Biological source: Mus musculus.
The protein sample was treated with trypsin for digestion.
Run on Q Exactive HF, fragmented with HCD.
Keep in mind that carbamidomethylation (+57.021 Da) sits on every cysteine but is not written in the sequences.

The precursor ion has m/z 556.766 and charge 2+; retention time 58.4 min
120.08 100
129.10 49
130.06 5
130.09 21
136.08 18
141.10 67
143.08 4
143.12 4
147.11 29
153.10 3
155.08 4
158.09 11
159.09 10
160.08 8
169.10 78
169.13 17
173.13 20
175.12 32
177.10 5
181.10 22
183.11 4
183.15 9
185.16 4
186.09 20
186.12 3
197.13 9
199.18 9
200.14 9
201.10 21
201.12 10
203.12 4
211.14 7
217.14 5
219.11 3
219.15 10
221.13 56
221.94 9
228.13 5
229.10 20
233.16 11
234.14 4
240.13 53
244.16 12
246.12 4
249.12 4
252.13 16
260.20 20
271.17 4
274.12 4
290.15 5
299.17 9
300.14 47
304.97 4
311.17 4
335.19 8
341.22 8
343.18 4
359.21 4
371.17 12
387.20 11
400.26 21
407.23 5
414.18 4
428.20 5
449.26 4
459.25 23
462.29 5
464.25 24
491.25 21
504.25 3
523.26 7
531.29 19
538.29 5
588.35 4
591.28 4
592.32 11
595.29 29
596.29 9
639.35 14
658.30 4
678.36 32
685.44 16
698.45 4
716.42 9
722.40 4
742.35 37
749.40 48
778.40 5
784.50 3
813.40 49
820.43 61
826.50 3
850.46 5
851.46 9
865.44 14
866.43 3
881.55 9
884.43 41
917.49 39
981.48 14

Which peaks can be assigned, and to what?
* 120.08 = imm. F
* 129.10 = y_1-H2O
* 130.09 = y_1-NH3
* 147.11 = y_1
* 201.10 = a_2
* 229.10 = b_2
* 240.13 = internal-PAA
* 260.20 = y_2
* 290.15 = internal-AAF
* 300.14 = b_3
* 343.18 = a_4
* 371.17 = b_4
* 387.20 = internal-PAAF
* 400.26 = y_4-CH4SO
* 407.23 = y_3
* 464.25 = y_4
* 491.25 = y_9++
* 531.29 = y_5-CH4SO
* 595.29 = y_5
* 678.36 = y_6-CH4SO
* 742.35 = y_6
* 749.40 = y_7-CH4SO
* 813.40 = y_7
* 820.43 = y_8-CH4SO
* 884.43 = y_8
* 917.49 = y_9-CH4SO
* 981.48 = y_9

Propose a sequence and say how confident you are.
MPAAFMGM[Oxidation]LK (near certain)